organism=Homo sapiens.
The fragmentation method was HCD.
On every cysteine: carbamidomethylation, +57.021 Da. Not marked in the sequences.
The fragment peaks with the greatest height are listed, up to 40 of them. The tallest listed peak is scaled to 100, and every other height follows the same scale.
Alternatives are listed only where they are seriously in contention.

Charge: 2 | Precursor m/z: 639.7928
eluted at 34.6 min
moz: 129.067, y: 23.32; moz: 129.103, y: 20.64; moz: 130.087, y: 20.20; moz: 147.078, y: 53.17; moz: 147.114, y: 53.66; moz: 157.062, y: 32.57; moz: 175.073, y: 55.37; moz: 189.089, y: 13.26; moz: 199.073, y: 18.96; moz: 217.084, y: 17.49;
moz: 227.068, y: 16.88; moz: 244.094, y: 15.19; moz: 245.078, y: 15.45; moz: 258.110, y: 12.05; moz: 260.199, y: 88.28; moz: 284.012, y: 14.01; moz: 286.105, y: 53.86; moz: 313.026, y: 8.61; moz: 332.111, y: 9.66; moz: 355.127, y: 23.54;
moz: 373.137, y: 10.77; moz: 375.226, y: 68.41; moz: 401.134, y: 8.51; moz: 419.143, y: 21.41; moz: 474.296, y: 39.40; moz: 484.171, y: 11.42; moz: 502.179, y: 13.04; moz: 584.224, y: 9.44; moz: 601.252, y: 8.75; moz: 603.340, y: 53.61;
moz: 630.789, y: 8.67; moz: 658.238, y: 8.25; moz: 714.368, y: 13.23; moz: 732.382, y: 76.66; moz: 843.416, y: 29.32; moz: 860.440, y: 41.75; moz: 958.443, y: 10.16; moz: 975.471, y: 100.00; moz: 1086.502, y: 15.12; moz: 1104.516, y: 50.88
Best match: SSEDQEEVDIK
Confidence in the match: near certain, 99%
Chemical formula: C51H83N13O25
Error: +6.8 ppm
Share of listed intensity explained: 94%
Bond coverage: 9 of 10
Observed mass: 1277.571 Da
Residues the ladder does not order: none
Fragment ions:
ion	m/z
y8	975.471
y2	260.199
y6	732.382
y3	375.226
b2	175.073
b3-H2O	286.105
y1	147.114
y5	603.340
a2	147.078
y9	1104.516
y7	860.440
y4	474.296
b2-H2O	157.062
y7-NH3	843.416
internal EDQ-H2O	355.127
b4	419.143
y1-H2O	129.103
y1-NH3	130.087
internal SE-H2O	199.073
internal SE	217.084
internal ED-H2O	227.068
internal ED	245.078
internal DQ	244.094
y9-H2O	1086.502
internal SE-CO	189.089
y6-H2O	714.368
internal EDQE	502.179
internal QE	258.110
internal EDQ	373.137
y8-NH3	958.443
internal SED	332.111
p-H2O^2	630.789
b4-H2O	401.134
b6-H2O	658.238